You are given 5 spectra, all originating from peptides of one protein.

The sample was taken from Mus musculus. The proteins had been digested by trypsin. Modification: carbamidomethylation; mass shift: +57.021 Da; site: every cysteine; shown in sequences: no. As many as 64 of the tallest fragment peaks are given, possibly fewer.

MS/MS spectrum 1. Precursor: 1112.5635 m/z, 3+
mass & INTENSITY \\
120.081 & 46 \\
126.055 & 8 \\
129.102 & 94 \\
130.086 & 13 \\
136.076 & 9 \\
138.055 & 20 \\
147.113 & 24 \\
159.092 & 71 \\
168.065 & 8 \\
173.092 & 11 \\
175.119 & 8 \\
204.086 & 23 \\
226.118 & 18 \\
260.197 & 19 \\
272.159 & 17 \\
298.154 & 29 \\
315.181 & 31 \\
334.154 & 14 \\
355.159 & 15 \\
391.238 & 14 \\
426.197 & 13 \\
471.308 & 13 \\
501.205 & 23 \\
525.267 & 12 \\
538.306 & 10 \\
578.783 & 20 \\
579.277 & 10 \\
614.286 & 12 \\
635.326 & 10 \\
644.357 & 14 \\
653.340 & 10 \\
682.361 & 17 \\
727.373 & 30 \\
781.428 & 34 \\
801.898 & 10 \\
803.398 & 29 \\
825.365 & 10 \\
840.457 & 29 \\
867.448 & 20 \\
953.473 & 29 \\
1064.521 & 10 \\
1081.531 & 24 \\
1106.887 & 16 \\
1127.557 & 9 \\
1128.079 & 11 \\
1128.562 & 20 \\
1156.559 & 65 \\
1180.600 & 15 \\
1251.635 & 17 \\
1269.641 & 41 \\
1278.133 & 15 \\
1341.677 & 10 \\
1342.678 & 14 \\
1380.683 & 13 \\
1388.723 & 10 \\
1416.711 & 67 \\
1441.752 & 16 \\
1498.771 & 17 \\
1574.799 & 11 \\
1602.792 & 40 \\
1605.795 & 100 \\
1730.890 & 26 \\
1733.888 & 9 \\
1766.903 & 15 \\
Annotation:
147.113 → y1 +K
260.197 → y2 +I
391.238 → y3 +M
538.306 → y4 +F
682.361 → y6 +GS
781.428 → y7 +V
953.473 → y9 +GD
1081.531 → y10 +Q
1180.600 → y11 +V
1251.635 → y12 +A
1380.683 → y13 +E
1605.795 → y15 +PQ
803.398 → y15++
1733.888 → y16 +K
867.448 → y16++
501.205 → b4
614.286 → b5 +L
727.373 → b6 +L
840.457 → b7 +L
1156.559 → b10 +NSD
578.783 → b10++
1269.641 → b11 +I
635.326 → b11++
1416.711 → b12 +F
1602.792 → b13 +W
801.898 → b13++
1730.890 → b14 +K
1128.079 → b19++
1278.133 → b22++ +QGD
129.102 → y1-H2O
130.086 → y1-NH3
1128.562 → a10
1388.723 → a12
1574.799 → a13
1106.887 → precursor-NH3+++
226.118 → PQ internal
315.181 → WK internal
334.154 → FW internal
355.159 → PQE internal
426.197 → PQEA internal
525.267 → PQEAV internal
120.081 → F immonium
159.092 → W immonium
Assignment: NRDDLLLNSDIFWKPQEAVQGDVGSFMIK 0.99

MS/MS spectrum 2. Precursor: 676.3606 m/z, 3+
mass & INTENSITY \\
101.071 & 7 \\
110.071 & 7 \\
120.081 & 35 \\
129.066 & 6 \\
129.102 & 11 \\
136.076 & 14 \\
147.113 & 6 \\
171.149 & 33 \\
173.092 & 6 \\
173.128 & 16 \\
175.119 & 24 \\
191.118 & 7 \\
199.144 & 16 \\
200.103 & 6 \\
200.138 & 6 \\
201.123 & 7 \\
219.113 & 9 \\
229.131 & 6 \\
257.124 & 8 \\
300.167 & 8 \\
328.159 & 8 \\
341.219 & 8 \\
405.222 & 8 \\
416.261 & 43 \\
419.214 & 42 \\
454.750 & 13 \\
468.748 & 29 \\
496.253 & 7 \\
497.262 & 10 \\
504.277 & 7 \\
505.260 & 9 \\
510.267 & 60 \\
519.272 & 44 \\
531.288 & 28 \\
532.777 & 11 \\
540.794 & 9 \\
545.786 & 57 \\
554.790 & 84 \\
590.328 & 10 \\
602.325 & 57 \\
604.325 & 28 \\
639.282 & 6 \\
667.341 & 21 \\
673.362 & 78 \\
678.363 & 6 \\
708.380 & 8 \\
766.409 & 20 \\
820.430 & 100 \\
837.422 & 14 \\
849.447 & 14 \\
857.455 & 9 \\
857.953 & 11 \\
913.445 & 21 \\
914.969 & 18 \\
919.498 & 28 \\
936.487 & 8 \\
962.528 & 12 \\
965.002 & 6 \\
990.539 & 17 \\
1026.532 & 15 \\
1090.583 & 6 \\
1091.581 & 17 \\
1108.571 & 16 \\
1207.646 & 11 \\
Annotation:
175.119 → y1 +R
416.261 → y4 +AVA
531.288 → y5 +D
602.325 → y6 +A
673.362 → y7 +A
820.430 → y8 +F
919.498 → y9 +V
990.539 → y10 +A
1091.581 → y11 +T
857.455 → y16++
914.969 → y17++ +D
199.144 → b2 +VV
708.380 → b6
837.422 → b7 +E
419.214 → b7++
936.487 → b8 +V
468.748 → b8++
519.272 → b9++ +T
1108.571 → b10 +A
554.790 → b10++
1207.646 → b11 +V
604.325 → b11++
229.131 → y2-NH3
510.267 → b9-H2O++
545.786 → b10-H2O++
171.149 → a2
173.092 → TA internal
173.128 → VT-CO internal
191.118 → FA-CO internal
201.123 → VT internal
219.113 → FA internal
110.071 → H immonium
120.081 → F immonium
857.953 → y16++ iso1
Assignment: VVDTRHEVTAVFAADAVAR 0.99
Looks chimeric with: GAAGALM(ox)VYDITR, charge 2, m/z 677.35; its peaks: b2 129.066, b3 200.103, b4 257.124, b5 328.159, y4 504.277, y5 667.341, y6 766.409, y7 913.445, y8 1026.532

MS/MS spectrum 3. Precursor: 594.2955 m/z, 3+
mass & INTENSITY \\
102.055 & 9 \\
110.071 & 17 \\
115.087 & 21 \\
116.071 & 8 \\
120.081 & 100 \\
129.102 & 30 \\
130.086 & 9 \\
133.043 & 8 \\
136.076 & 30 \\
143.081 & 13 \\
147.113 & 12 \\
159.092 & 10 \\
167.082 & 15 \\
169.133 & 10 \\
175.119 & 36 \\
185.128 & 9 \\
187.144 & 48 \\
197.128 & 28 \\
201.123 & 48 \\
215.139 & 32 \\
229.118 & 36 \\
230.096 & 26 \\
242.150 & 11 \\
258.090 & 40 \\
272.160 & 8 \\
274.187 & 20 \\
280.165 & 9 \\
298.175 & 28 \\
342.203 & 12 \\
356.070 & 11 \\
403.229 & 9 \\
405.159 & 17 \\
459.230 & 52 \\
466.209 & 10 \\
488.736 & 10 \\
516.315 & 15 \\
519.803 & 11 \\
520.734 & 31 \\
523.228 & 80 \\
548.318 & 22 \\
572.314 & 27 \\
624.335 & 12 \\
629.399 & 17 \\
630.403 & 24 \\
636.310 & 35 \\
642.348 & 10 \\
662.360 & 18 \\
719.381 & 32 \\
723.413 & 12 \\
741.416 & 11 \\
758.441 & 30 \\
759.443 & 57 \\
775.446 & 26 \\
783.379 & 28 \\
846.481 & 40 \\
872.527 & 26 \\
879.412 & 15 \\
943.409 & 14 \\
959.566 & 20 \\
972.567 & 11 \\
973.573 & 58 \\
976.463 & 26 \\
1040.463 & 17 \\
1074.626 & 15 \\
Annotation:
175.119 → y1 +R
466.209 → y4 +GM(ox)S
523.228 → y5 +G
636.310 → y6 +L
783.379 → y7 +F
943.409 → y8 +C
1040.463 → y9 +P
520.734 → y9++
143.081 → b2 +AA
242.150 → b3 +V
642.348 → b7
741.416 → b8 +V
459.230 → y5-CH4SO
572.314 → y6-CH4SO
719.381 → y7-CH4SO
879.412 → y8-CH4SO
976.463 → y9-CH4SO
488.736 → y9-CH4SO++
624.335 → b7-H2O
723.413 → b8-H2O
115.087 → a2
272.160 → TLG internal
405.159 → PCF internal
102.055 → E immonium
120.081 → F immonium
133.043 → C(cam) immonium
Assignment: AAVETLGVPCFLGGM(ox)SR 0.99
Looks chimeric with: LTTLELLEVR, charge 2, m/z 593.86; its peaks: b2 215.139, y2 274.187, y3 403.229, y4 516.315, y5 629.399, y6 758.441, y8 972.567

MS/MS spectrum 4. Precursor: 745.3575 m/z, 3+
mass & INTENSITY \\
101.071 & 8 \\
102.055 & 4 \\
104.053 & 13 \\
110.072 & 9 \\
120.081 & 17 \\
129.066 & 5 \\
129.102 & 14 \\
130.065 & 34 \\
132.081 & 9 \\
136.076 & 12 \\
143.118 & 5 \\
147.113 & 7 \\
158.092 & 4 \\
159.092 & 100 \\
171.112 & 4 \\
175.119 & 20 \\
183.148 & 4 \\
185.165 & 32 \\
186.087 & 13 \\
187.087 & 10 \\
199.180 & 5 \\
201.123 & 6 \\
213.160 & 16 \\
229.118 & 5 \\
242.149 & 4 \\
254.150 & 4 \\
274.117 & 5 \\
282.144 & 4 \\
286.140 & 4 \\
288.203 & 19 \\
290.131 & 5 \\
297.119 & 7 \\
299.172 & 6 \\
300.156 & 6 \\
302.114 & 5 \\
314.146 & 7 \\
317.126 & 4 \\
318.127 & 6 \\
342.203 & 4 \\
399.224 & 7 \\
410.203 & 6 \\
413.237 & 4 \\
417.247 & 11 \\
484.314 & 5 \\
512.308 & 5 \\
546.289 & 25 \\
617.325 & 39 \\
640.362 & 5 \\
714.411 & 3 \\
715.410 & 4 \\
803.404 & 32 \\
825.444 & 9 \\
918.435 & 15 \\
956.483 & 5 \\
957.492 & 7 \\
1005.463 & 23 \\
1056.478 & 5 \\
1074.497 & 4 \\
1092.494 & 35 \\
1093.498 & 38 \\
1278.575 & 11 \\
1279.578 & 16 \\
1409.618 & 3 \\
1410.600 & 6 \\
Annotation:
175.119 → y1 +R
288.203 → y2 +L
417.247 → y3 +E
546.289 → y4 +E
617.325 → y5 +A
803.404 → y6 +W
918.435 → y7 +D
1005.463 → y8 +S
1092.494 → y9 +S
1278.575 → y10 +W
1409.618 → y11 +M
213.160 → b2 +LV
342.203 → b3 +E
399.224 → b4 +G
512.308 → b5 +L
640.362 → b6 +Q
825.444 → b8 +GQ
956.483 → b9 +M
158.092 → y1-NH3
185.165 → a2
484.314 → a5
143.118 → GL-CO internal
171.112 → GL internal
186.087 → QG internal
201.123 → VE-CO internal
229.118 → VE internal
242.149 → LQ internal
274.117 → WS internal
282.144 → EGL-H2O internal
286.140 → VEG internal
290.131 → MW-CO internal
299.172 → GLQ internal
300.156 → EGL internal
302.114 → DW internal
314.146 → QGQ internal
317.126 → GQM internal
318.127 → MW internal
101.071 → Q immonium
102.055 → E immonium
104.053 → M immonium
159.092 → W immonium
1093.498 → y9 iso1
1279.578 → y10 iso1
Assignment: LVEGLQGQMWSSDWAEELR 0.99

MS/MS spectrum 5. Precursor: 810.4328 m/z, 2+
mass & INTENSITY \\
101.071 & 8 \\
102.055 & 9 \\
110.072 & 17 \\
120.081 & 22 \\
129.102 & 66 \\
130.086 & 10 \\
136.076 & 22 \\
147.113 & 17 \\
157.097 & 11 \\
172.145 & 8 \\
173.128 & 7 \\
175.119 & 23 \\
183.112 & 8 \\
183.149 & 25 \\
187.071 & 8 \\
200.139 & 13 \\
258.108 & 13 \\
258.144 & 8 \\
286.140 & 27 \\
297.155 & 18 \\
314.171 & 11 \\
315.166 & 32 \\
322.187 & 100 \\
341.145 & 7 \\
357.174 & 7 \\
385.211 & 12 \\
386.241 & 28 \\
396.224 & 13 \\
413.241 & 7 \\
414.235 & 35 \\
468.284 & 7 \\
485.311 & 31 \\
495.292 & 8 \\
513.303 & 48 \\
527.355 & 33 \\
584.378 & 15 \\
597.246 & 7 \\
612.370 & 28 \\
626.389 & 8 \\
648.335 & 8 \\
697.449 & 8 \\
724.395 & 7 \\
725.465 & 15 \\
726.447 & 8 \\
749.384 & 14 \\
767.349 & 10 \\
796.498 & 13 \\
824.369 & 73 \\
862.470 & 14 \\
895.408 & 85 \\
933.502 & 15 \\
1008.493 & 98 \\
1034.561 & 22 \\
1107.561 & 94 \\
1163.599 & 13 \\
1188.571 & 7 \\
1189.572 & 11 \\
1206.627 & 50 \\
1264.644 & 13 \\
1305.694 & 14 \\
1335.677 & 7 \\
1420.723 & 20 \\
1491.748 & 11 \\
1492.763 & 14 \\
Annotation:
175.119 → y1 +R
322.187 → y2 +F
597.246 → y4 +CD
767.349 → y6 +AV
824.369 → y7 +G
895.408 → y8 +A
1008.493 → y9 +L
1107.561 → y10 +V
1206.627 → y11 +V
1305.694 → y12 +V
1420.723 → y13 +D
1491.748 → y14 +A
200.139 → b2 +KA
315.166 → b3 +D
414.235 → b4 +V
513.303 → b5 +V
612.370 → b6 +V
796.498 → b8 +LA
183.112 → b2-NH3
297.155 → b3-H2O
396.224 → b4-H2O
495.292 → b5-H2O
172.145 → a2
386.241 → a4
485.311 → a5
584.378 → a6
187.071 → AD internal
286.140 → ADV internal
314.171 → DVV internal
385.211 → ADVV internal
413.241 → DVVV internal
120.081 → F immonium
1492.763 → y14 iso1
Assignment: KADVVVLAGAVCDFR 0.99

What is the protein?
2-hydroxyacyl-CoA lyase 2 (Ilvbl, Q8BU33).

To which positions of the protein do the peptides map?
VVDTRHEVTAVFAADAVAR (92-110), AAVETLGVPCFLGGMSR (306-322), KADVVVLAGAVCDFR (343-357), NRDDLLLNSDIFWKPQEAVQGDVGSFMIK (376-404), LVEGLQGQMWSSDWAEELR (405-423).

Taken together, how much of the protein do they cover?
99 of 632 residues (16%).